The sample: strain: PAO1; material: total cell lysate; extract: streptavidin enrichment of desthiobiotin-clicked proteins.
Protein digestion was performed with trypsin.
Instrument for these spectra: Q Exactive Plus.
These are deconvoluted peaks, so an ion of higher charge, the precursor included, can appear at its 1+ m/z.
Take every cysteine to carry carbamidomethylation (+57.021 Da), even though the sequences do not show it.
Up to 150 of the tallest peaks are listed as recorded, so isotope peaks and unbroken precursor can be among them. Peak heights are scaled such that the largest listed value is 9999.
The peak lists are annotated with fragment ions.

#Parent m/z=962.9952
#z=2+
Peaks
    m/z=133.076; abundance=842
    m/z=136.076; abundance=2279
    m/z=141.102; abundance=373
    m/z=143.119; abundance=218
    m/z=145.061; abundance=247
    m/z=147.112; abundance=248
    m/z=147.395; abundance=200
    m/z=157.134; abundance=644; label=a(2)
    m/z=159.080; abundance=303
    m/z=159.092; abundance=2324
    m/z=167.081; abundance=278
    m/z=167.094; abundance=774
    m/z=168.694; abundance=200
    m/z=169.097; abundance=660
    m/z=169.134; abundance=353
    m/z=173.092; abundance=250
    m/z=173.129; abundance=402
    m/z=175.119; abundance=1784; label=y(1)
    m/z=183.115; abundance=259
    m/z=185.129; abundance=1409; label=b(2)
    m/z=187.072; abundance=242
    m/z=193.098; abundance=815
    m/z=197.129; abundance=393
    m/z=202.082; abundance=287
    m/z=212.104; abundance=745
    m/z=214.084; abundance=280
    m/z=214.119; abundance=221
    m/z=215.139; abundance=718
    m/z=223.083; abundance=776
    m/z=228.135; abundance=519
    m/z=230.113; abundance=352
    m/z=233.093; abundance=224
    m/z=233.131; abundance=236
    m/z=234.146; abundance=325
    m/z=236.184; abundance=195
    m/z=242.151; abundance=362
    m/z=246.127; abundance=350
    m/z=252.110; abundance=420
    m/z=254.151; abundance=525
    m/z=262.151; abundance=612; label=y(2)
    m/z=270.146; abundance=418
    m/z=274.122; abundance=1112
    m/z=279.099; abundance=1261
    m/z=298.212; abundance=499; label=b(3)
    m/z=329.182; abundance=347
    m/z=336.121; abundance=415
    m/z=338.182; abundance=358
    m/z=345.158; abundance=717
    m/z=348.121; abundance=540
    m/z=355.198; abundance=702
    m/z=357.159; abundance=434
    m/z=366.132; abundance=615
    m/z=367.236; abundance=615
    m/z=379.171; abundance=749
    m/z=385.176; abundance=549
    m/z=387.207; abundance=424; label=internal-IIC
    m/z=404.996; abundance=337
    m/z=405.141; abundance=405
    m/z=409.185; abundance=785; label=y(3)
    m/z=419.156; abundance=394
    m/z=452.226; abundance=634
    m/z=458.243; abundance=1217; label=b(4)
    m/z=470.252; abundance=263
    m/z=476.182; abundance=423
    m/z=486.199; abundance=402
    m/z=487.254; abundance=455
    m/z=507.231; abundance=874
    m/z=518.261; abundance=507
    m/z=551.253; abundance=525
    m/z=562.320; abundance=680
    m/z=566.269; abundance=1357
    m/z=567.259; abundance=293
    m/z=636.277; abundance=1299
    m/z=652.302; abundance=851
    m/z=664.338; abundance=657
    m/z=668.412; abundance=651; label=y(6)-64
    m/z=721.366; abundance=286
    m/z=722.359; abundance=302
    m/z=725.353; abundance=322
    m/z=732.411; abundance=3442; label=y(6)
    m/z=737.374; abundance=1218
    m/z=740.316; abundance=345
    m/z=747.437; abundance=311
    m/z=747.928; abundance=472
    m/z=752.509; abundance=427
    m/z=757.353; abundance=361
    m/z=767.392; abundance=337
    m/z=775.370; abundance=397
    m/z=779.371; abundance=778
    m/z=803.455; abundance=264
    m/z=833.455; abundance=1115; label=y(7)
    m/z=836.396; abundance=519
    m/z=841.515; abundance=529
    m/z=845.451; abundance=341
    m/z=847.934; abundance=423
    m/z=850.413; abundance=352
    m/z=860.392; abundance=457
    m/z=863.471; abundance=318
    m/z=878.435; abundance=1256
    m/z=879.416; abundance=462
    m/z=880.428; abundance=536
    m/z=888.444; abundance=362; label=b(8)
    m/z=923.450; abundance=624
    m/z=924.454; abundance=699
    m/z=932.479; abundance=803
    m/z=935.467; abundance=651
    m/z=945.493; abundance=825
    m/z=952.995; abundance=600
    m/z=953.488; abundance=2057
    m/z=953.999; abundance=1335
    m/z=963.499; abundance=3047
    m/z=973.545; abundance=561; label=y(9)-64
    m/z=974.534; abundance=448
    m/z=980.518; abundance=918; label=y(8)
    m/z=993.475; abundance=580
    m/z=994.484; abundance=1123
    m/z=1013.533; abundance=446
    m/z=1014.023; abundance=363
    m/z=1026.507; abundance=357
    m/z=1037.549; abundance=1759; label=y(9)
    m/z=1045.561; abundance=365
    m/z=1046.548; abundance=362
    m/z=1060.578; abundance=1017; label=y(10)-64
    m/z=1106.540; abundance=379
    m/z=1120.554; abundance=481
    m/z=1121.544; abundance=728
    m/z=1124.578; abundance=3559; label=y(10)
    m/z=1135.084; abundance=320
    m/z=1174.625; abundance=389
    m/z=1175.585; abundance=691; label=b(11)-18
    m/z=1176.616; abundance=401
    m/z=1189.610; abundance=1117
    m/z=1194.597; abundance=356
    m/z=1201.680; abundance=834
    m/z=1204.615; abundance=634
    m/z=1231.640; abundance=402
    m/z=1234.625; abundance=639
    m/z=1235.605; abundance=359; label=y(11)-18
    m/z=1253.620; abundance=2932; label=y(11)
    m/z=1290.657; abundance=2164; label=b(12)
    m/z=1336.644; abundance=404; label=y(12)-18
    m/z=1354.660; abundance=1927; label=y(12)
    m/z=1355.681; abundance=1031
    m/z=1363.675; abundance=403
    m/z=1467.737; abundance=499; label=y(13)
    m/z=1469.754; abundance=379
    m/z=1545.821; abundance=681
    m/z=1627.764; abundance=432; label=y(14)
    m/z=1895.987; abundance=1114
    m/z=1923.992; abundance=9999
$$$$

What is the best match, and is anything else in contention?
AIICLTESGFTPLIM(ox)SR, probability 99%

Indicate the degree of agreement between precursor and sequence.
The calculated m/z equals 962.9972; accordingly, the error equals -2.1 ppm.

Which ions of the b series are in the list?
b2, b3, b4, b8 and b12.

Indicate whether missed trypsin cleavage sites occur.
Zero.

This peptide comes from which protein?
Pyruvate kinase (ALP65_00209, A0A3M5DP23), residues 406 to 422 (shared; other genes: 1).